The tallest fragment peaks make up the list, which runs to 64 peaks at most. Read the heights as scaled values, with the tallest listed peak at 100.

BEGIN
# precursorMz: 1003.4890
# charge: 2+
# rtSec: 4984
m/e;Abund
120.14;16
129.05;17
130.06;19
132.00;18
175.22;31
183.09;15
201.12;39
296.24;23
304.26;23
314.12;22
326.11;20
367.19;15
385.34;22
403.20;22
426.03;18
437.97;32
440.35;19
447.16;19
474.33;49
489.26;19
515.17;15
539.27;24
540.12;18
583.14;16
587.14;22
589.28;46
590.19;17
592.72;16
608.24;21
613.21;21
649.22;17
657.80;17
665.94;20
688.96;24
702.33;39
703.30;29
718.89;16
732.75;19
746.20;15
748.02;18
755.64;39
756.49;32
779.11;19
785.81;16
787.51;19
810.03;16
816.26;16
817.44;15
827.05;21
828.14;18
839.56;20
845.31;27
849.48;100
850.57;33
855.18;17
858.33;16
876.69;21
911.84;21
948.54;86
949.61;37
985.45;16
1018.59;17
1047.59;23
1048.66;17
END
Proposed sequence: EAIANGC[Carbamidomethyl]DQVVFLDAVER (secure)
Mods: carbamidomethylation on C7
Elemental formula: C85H136N24O30S
Mass error: +3.0 ppm
Share of listed intensity explained: 45%
Cleavages seen: 11 of 17
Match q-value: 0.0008
Order not fixed by the main ion series: E1-A2, A4-Q9
Peaks accounted for: y7+ = 849.48, y8+ = 948.54, y4+ = 474.33, y5+ = 589.28, y6+ = 702.33, b2+ = 201.12, y8+ 13C = 949.61, y7+ 13C = 850.57, y1+ = 175.22, b6-NH3+ = 539.27, y9+ = 1047.59, y2+ = 304.26, b3-H2O+ = 296.24, b4+ or y3-H2O+ = 385.34, y3+ = 403.20, b3+ = 314.12, y9+ 13C = 1048.66, y5+ 13C = 590.19, immonium F = 120.14, b4-H2O+ = 367.19, b2-H2O+ = 183.09

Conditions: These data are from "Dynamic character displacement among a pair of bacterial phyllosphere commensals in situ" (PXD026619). Species in the dataset: Rhizobium sp. Leaf68 and Sphingomonas sp. Leaf257. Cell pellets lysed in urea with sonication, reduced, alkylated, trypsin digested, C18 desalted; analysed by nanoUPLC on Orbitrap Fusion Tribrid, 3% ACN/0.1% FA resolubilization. The peptides result from digestion with trypsin. Fragmentation was carried out by HCD, with Orbitrap Fusion as the instrument. Expect fragment mass errors of up to 0.5 m/z.